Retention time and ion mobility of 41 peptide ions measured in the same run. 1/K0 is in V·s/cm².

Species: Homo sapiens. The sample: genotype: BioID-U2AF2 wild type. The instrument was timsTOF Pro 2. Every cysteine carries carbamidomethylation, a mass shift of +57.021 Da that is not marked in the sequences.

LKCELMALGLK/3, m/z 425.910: 62.3 min, 1/K0 0.798
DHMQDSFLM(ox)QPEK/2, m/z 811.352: 49.5 min, 1/K0 1.065
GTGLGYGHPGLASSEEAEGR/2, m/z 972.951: 43.3 min, 1/K0 1.183
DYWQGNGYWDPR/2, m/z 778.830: 69.2 min, 1/K0 1.032
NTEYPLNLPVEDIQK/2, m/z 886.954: 76.3 min, 1/K0 1.122
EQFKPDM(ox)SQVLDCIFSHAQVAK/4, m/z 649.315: 77.3 min, 1/K0 0.934
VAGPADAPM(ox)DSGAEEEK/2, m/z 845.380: 32.4 min, 1/K0 1.054
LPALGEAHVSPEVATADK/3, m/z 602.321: 57.4 min, 1/K0 0.894
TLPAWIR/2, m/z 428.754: 61.0 min, 1/K0 0.804
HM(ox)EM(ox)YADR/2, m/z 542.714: 47.3 min, 1/K0 0.894
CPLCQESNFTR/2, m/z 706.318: 42.4 min, 1/K0 1.001
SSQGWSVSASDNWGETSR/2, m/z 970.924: 59.6 min, 1/K0 1.147
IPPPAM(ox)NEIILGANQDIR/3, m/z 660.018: 69.0 min, 1/K0 0.971
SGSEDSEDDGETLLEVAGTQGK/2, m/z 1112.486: 65.8 min, 1/K0 1.226
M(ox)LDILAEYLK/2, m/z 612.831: 85.1 min, 1/K0 0.947
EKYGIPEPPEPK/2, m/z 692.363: 49.0 min, 1/K0 1.001
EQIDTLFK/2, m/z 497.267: 59.8 min, 1/K0 0.879
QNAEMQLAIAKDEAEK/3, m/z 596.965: 41.7 min, 1/K0 0.902
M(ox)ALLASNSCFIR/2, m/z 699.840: 62.3 min, 1/K0 1.014
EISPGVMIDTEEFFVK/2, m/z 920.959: 93.0 min, 1/K0 1.139
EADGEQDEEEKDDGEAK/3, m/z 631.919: 27.0 min, 1/K0 0.889
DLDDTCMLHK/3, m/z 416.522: 44.2 min, 1/K0 0.761
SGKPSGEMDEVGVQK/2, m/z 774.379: 37.4 min, 1/K0 1.071
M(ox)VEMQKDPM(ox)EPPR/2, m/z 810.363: 30.2 min, 1/K0 1.061
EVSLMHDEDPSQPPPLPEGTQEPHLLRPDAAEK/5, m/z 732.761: 67.5 min, 1/K0 1.026
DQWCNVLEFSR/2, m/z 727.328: 77.4 min, 1/K0 0.985
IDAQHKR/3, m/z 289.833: 94.6 min, 1/K0 0.675
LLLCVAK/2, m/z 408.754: 54.1 min, 1/K0 0.784
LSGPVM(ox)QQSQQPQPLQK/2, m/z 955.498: 43.0 min, 1/K0 1.145
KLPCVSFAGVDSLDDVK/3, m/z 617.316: 74.4 min, 1/K0 0.864
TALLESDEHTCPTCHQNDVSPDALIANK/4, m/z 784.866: 60.1 min, 1/K0 1.039
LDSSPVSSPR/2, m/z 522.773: 33.0 min, 1/K0 0.868
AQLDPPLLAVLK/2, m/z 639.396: 87.6 min, 1/K0 0.979
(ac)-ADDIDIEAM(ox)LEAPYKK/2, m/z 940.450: 77.8 min, 1/K0 1.201
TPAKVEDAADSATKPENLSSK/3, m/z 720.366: 37.0 min, 1/K0 0.932
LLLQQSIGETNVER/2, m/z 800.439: 61.7 min, 1/K0 1.088
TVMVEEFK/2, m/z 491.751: 51.4 min, 1/K0 0.862
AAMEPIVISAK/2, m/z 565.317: 58.0 min, 1/K0 0.905
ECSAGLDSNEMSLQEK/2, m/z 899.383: 51.6 min, 1/K0 1.119
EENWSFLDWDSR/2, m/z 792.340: 87.2 min, 1/K0 1.034
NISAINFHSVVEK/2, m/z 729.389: 57.8 min, 1/K0 1.053